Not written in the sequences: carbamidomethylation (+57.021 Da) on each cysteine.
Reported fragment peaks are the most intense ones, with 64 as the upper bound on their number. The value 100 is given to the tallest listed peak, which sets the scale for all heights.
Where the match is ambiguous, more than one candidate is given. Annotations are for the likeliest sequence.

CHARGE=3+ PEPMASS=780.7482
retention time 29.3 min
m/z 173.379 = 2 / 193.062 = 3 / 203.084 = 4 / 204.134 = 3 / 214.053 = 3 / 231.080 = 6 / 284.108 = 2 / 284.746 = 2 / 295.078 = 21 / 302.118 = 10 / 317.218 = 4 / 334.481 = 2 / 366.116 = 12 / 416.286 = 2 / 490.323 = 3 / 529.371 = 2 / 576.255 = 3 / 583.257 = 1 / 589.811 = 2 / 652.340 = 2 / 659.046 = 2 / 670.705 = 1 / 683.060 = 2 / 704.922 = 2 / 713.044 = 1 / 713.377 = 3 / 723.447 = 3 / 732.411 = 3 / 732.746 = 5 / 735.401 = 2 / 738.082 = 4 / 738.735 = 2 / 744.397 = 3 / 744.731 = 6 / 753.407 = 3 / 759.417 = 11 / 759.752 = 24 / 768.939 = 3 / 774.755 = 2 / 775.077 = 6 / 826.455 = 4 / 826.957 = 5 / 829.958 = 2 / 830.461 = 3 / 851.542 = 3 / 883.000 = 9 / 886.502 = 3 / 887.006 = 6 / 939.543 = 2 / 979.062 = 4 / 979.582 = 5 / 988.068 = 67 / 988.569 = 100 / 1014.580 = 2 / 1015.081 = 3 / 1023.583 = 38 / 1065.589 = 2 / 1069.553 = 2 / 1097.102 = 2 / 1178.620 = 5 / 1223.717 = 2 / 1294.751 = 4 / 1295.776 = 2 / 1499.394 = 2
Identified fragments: 204.134: y2; 317.218: y3; 416.286: y4; 529.371: y5; 723.447: y7; 851.542: y8; 490.323: y9²⁺; 1223.717: y11; 1294.751: y12; 768.939: y14²⁺; 826.455: y15²⁺; 883.000: y16²⁺; 939.543: y17²⁺; 988.068: y18²⁺; 659.046: y18³⁺; 1023.583: y19²⁺; 1097.102: y20²⁺; 295.078: b2; 366.116: b3; 576.255: b5; 979.062: y18-H2O²⁺; 1014.580: y19-H2O²⁺; 1015.081: y19-NH3²⁺; 231.080: b2-CH4SO; 302.118: b3-CH4SO; 759.417: prec-CH4SO³⁺; 774.755: prec-H2O³⁺; 775.077: prec-NH3³⁺; 759.752: prec-CH4SO³⁺ 13C; 826.957: y15²⁺ 13C; 988.569: y18²⁺ 13C
Peptide matches:
- M(ox)M(ox)APILDEIAEDKKGHLVIGK 99%
Elemental formula: C102H174N26O32S2
Mass error: -0.1 ppm
Matched intensity: 80%
Bond coverage: 16 of 20
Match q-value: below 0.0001
Species: Ferrimicrobium acidiphilum
Neutral mass: 2339.223 Da
Order taken from the database: E8-I9, E11-D12, G15-H16, G20-K21

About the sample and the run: Organism: Ferrimicrobium acidiphilum DSM 19497. The sample: strain: DSM 19497; material: cells. Proteolysis: trypsin. Spectra from Orbitrap Fusion, fragmentation method HCD.